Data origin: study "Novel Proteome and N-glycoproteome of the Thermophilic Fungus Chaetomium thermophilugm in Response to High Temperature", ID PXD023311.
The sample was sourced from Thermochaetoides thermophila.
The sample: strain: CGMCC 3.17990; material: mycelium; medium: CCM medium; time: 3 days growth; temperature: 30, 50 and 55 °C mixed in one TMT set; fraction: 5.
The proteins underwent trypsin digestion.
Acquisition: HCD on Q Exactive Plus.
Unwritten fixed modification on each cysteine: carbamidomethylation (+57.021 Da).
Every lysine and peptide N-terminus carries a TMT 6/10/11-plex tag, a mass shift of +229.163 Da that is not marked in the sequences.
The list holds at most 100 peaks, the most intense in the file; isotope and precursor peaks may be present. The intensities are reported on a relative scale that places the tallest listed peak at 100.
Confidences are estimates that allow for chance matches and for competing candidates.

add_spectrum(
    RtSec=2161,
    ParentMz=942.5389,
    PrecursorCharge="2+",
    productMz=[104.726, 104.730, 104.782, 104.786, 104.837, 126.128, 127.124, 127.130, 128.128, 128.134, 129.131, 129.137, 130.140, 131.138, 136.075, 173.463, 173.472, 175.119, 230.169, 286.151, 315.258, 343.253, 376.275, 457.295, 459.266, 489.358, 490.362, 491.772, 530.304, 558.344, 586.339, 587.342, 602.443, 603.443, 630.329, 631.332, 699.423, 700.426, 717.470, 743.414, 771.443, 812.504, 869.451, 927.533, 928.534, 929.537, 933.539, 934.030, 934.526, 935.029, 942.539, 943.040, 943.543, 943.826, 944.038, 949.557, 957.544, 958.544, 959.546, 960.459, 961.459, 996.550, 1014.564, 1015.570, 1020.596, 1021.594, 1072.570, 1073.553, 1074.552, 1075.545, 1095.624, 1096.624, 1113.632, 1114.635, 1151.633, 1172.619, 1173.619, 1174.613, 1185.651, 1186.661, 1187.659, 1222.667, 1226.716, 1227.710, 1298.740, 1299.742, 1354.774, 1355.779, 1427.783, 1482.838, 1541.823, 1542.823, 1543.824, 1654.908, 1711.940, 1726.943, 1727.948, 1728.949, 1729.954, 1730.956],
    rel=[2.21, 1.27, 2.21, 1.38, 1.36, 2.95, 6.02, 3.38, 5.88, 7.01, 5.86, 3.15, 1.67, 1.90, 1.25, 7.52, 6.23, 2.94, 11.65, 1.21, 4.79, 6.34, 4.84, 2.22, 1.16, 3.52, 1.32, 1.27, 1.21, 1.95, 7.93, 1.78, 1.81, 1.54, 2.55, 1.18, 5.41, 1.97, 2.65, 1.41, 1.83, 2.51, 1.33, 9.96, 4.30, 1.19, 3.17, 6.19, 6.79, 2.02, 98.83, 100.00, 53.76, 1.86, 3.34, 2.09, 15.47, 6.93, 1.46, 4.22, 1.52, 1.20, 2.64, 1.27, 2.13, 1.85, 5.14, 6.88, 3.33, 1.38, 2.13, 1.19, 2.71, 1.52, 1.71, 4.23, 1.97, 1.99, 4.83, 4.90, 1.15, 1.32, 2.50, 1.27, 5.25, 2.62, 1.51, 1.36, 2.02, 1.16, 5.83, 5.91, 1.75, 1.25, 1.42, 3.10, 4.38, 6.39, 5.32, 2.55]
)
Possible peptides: {"INEIIDSVLQAGVQR": 0.99}
Modifications: only the fixed ones | Theoretical neutral mass: 1883.0679 Da | Precursor mass error: -2.5 ppm | Matched intensity: 81% | Cleavages seen: 13 of 14 | Species: Chaetomium thermophilum | Observed mass: 1883.063 Da
Annotation: 126.13: tag reporter | 127.12: tag reporter | 127.13: tag reporter | 128.13: tag reporter | 128.13: tag reporter | 129.13: tag reporter | 129.14: tag reporter | 130.14: tag reporter | 131.14: tag reporter | 175.12: y1 | 230.17: tag ion | 286.15: y2-NH3 | 315.26: a1 | 343.25: b1 | 457.30: b2 | 459.27: y4 | 530.30: y5 | 558.34: a3 | 586.34: b3 | 587.34: b3 isotope | 699.42: b4 | 700.43: b4 isotope | 771.44: y7 | 812.50: b5 | 927.53: b6 | 928.53: b6 isotope | 929.54: b6 2nd isotope | 933.54: prec-H2O++ | 934.03: prec-NH3++ | 934.53: prec-NH3++ isotope | 935.03: prec-NH3++ 2nd isotope | 942.54: prec++ | 943.04: prec++ isotope | 943.54: prec++ 2nd isotope | 944.04: prec++ 3rd isotope | 957.54: y9 | 958.54: y9 isotope | 959.55: y9 2nd isotope | 996.55: b7-H2O | 1014.56: b7 | 1015.57: b7 isotope | 1072.57: y10 | 1095.62: b8-H2O | 1096.62: b8-H2O isotope | 1113.63: b8 | 1114.64: b8 isotope | 1185.65: y11 | 1186.66: y11 isotope | 1187.66: y11 2nd isotope | 1226.72: b9 | 1227.71: b9 isotope | 1298.74: y12 | 1299.74: y12 isotope | 1354.77: b10 | 1355.78: b10 isotope | 1427.78: y13 | 1482.84: b12 | 1541.82: y14 | 1542.82: y14 isotope | 1543.82: y14 2nd isotope